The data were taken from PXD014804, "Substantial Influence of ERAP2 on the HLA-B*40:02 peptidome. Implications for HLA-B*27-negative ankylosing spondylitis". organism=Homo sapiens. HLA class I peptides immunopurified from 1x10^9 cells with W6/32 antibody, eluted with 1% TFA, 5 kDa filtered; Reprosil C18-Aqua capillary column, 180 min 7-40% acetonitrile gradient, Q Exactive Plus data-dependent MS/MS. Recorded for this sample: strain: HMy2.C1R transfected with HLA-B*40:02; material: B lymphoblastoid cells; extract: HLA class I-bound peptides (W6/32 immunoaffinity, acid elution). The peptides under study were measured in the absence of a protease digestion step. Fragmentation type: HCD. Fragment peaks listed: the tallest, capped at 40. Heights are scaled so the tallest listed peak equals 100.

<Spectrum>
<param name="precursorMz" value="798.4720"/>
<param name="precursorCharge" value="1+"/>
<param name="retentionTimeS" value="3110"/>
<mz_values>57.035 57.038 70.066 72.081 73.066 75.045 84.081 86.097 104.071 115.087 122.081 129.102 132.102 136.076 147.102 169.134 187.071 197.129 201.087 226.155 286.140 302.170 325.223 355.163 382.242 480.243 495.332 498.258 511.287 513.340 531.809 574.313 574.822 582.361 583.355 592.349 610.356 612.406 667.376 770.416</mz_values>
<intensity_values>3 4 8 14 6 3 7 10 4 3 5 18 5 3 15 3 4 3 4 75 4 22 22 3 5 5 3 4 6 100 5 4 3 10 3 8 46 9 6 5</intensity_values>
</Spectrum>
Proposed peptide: GEVPKVGL
Conf.: 0.99
Calculated monoisotopic mass: 797.4647 Da
Mass error: +0.0 ppm
Share of listed intensity explained: 74%
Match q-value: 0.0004
From protein: CDK5 regulatory subunit-associated protein 2 (CDK5RAP2, Q96SN8)
Residues: 861-868
Organism: Homo sapiens
Neutral mass: 797.465 Da
Order taken from the database: G1-E2, P4-K5
Fragment annotation: y5 at 513.340, PK internal at 226.155, b6 at 610.356, VPK internal at 325.223, imm. V at 72.081, imm. L/I at 86.097, a6 at 582.361, y6 at 612.406, imm. P at 70.066, b6-H2O at 592.349, imm. K-NH3 at 84.081, b5 at 511.287, b7 at 667.376, y1 at 132.102, PKVG internal at 382.242, b3 at 286.140, b2 at 187.071, VP internal at 197.129, VP-CO internal at 169.134